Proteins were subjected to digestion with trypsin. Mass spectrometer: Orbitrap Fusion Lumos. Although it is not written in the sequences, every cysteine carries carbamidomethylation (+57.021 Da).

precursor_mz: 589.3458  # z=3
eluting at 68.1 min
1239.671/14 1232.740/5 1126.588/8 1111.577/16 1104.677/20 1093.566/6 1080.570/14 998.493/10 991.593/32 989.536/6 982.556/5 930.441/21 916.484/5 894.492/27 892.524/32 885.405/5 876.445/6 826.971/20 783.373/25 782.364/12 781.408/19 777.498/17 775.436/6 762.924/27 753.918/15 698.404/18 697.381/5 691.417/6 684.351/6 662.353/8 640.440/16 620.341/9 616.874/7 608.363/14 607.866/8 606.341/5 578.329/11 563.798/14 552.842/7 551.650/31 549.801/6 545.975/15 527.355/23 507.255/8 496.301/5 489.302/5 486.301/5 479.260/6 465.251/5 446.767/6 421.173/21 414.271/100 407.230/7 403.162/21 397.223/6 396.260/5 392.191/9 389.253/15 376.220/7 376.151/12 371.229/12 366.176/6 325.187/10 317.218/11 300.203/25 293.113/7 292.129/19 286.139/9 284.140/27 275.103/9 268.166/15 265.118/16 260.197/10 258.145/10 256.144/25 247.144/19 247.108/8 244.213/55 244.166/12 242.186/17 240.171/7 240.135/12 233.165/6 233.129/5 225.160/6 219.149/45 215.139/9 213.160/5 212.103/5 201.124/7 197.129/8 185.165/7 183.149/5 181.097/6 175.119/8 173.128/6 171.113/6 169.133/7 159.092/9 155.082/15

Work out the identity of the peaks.
mz,ion
225.160,b2-NH3+
242.186,b2+
260.197,y2+
268.166,int LPG
317.218,y3+
366.176,int DHL
371.229,b3+
389.253,y7++
396.260,y4-H2O+
403.162,int EYQ-H2O
414.271,y4+
421.173,int EYQ
446.767,y8++
479.260,int DHLL
496.301,y9++
527.355,y5+
551.650,y14+++
552.842,y10++
563.798,b9++
607.866,y11-H2O++
608.363,y11-NH3++
616.874,y11++
620.341,b10++
640.440,y6+
662.353,b5+
698.404,y12++
753.918,b13++
762.924,y13++
775.436,b6+
777.498,y7+
826.971,y14++
892.524,y8+
989.536,b8+
991.593,y9+
1104.677,y10+
1126.588,b9+
1232.740,y11+
1239.671,b10+

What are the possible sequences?
IKEYQIVDHLLPGLK
Conf.: 99%